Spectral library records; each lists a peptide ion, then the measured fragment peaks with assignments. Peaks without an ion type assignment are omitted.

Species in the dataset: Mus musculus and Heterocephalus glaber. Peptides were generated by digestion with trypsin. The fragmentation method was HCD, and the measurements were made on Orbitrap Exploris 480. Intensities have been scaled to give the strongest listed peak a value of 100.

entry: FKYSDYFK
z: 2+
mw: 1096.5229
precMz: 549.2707
mz_array: [120.08,129.10,130.09,136.08,147.11,276.17,294.18,366.13,457.25,467.23,475.73,572.27,659.31,804.35,822.37,950.47]
intensity_array: [32,100,10,13,12,9,14,14,7,4,9,4,15,7,65,8]
ion: ["F immonium","y1-H2O","y1-NH3","Y immonium","y1","b2","y2","int. YSD","y3","y7-NH3++","y7++","y4","y5","b6","y6","y7"]
ID confidence: 99%

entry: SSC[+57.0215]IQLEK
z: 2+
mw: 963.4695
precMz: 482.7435
mz_array: [133.04,147.08,175.07,389.24,402.18,500.28,517.30,630.38,790.41]
intensity_array: [60,71,44,41,48,53,61,64,100]
ion: ["C(cam) immonium","a2","b2","y3","int. C[+57.0215]IQ","y4-NH3","y4","y5","y6"]
ID confidence: 99%

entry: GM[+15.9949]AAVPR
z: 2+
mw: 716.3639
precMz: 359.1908
mz_array: [141.07,175.12,205.07,255.15,272.17,327.19,371.24,442.28,513.31]
intensity_array: [20,22,18,28,25,18,9,34,100]
ion: ["b2-CH4SO","y1","b2","y2-NH3","y2","precursor-CH4SO++","y3","y4","y5"]
ID confidence: 99%